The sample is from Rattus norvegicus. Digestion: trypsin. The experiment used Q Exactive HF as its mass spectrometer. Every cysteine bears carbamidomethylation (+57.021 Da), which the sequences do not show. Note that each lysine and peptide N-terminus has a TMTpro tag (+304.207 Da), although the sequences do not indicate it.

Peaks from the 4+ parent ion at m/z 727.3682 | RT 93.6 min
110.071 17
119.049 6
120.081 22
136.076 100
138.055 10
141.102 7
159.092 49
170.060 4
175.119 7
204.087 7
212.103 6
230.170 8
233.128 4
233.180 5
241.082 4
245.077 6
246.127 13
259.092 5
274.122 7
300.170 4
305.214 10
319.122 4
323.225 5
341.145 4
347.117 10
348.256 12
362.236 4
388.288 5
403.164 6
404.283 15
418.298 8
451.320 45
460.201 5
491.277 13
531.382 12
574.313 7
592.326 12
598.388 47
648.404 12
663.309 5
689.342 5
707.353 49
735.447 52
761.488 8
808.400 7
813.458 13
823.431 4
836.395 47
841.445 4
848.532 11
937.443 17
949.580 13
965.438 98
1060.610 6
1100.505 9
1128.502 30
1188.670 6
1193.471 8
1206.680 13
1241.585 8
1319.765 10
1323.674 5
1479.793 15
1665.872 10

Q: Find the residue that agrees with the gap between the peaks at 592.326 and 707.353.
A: It works out to 115.027, which fits aspartate (D) (residue mass 115.027).

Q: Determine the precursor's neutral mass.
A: 2905.444 Da, i.e. (m/z − 1.00728) × 4.

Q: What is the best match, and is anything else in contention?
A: GETDEEYLWCIEQTLHFK - high

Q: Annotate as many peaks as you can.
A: y_1 at 451.32; y_2 at 598.39; y_3 at 735.45; y_4 at 848.53; y_5 at 949.58; y_7 at 1206.68; y_8 at 1319.77; y_9 at 1479.79; y_10 at 1665.87; b_1 at 362.24; b_2 at 491.28; b_3 at 592.33; b_4 at 707.35; b_5 at 836.40; b_6 at 965.44; b_7 at 1128.50; b_8 at 1241.59; y_6-NH3 at 1060.61; y_7-H2O at 1188.67; b_3-H2O at 574.31; b_4-H2O at 689.34; a_5 at 808.40; a_6 at 937.44; a_7 at 1100.51; internal EE-H2O at 241.08; internal DE at 245.08; internal CI-CO at 246.13; internal EE at 259.09; internal CI at 274.12; internal LW at 300.17; internal WC-CO at 319.12; internal WC at 347.12; internal CIE at 403.16; internal LWC at 460.20; imm H at 110.07; imm F at 120.08; imm Y at 136.08; imm W at 159.09; whole tag at 305.21

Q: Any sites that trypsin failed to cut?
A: Zero.

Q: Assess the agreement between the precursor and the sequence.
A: The theoretical m/z is 727.3686, which gives an error of -0.6 ppm.

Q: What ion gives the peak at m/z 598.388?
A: The peak at m/z 598.388 is the ion y_2, which here means the last 2 residues (FK), charge 1+.